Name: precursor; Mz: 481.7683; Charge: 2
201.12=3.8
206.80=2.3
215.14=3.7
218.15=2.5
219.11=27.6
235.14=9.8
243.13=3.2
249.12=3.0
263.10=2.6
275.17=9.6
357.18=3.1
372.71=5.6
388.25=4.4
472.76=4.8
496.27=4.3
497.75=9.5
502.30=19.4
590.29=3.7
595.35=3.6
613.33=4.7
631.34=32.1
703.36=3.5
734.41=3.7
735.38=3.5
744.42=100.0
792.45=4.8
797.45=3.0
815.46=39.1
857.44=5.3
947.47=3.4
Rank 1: FAIDQLGAK
Assignment confidence: 99%
Alternative assignments: none
Error: -1.3 ppm; Explained intensity: 73%; Observed mass: 961.522 Da
Peak annotations:
y2-17 201.12
y2 218.15
b2 219.11
y3 275.17
int. IDQ 357.18
y7^2 372.71
y4 388.25
precursor-18^2 472.76
y6-18 613.33
y6 631.34
y7 744.42
y8-18 797.45
y8 815.46

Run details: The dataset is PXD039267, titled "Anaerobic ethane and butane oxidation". Experimental condition: organism: enrichment culture dominated by Candidatus Alkanivorans nitratireducens; material: enrichment culture cells; treatment: butane and nitrate; time: Phase 2 (nitrite reduction after nitrate depletion); setting: anaerobic bioreactor. Peptides were generated by digestion with trypsin. How were the spectra acquired? On Q Exactive, using HCD.